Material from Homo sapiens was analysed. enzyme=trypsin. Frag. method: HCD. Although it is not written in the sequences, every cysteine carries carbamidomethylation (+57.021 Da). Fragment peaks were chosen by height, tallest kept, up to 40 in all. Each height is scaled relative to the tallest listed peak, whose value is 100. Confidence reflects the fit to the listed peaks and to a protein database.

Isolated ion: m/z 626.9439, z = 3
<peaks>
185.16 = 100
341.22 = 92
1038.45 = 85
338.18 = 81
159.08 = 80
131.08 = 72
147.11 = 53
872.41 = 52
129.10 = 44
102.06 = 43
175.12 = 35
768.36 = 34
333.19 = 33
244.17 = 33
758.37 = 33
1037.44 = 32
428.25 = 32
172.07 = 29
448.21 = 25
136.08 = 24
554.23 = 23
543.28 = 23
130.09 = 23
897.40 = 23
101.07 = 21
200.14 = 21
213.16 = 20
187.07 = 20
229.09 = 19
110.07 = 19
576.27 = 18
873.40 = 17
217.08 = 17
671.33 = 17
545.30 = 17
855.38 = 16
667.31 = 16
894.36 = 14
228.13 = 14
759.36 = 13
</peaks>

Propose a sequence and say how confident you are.
  SASSDTSEELNSQDSPPK 99%

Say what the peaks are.
y1+ at 147.11, y2+ at 244.17, y3+ at 341.22, y4+ at 428.25, y5+ at 543.28, y6+ at 671.33, y7+ at 758.37, y8+ at 872.41, b2+ at 159.08, y1-H2O+ at 129.10, y1-NH3+ at 130.09, y8-NH3+ at 855.38, a2+ at 131.08, imm Q at 101.07, imm E at 102.06